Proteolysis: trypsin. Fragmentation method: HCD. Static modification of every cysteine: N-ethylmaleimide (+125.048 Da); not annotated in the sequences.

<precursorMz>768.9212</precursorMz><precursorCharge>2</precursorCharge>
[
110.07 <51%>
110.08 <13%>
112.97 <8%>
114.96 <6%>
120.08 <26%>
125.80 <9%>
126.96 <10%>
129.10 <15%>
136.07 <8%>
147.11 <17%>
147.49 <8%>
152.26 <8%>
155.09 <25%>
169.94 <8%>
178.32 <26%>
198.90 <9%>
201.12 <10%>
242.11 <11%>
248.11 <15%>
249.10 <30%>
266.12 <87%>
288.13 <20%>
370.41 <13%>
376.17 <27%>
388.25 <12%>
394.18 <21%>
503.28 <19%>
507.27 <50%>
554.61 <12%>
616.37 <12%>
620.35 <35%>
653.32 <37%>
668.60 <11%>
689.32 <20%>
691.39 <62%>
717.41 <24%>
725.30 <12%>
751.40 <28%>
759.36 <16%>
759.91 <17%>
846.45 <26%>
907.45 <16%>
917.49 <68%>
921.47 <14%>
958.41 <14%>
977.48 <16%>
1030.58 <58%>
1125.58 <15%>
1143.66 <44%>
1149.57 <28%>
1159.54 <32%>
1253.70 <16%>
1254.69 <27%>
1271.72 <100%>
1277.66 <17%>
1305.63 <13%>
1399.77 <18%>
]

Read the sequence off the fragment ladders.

The 2+ precursor ion, m/z 768.9212, has neutral mass 1535.828 Da.

Starting from water plus a proton (19.018), the y series reads from the C-terminus:
y1 147.11: +128.09 = K
y3 388.25: +241.14 = a gap that may be L/I + Q (this step gives no order)
y4 503.28: +115.03 = D
y5 616.37: +113.09 = L/I
y6 717.41: +101.04 = T
y7 846.45: +129.04 = E
y8 917.49: +71.04 = A
y9 1030.58: +113.09 = L/I
y10 1143.66: +113.08 = L/I
y11 1271.72: +128.06 = Q
y12 1399.77: +128.05 = Q
Last y -> MH+ (whole peptide): 137.07 = H

b series (read from the N-terminus; start 1.007, a proton):
b2 266.12: +265.11 = a gap that may be H + Q (this step gives no order)
b3 394.18: +128.06 = Q
b4 507.27: +113.09 = L/I
b5 620.35: +113.08 = L/I
b6 691.39: +71.04 = A
b8 921.47: +230.08 = a gap that may be E + T (this step gives no order)
b10 1149.57: +228.10 = a gap that may be D + L/I, or E + V, or M + P, or N + N (this step gives no order)
Last b ion to whole peptide (MH+, less water): 369.25 = an unassigned stretch

Together the steps give HQQLLAETLD(241.14 Da)K, with each open stretch written as its mass. Each L may be isoleucine.

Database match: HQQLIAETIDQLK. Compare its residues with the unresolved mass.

- QL: calculated 241.143, observed 241.14
Calculated mass 1535.831 Da; observed 1535.828 Da.

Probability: 0.99
Fragment annotation: y11 = 1271.72 | b2 = 266.12 | y8 = 917.49 | b6 = 691.39 | y9 = 1030.58 | immonium H = 110.07 | b4 = 507.27 | y10 = 1143.66 | b5 = 620.35 | b2-NH3 = 249.10 | b10 = 1149.57 | y11-NH3 = 1254.69 | b3-H2O = 376.17 | y7 = 846.45 | y6 = 717.41 | b3 = 394.18 | y4 = 503.28 | y12 = 1399.77 | prec-H2O^2 = 759.91 | y1 = 147.11 | y11-H2O = 1253.70 | b2-H2O = 248.11 | y1-H2O = 129.10 | b8 = 921.47 | y5 = 616.37 | y3 = 388.25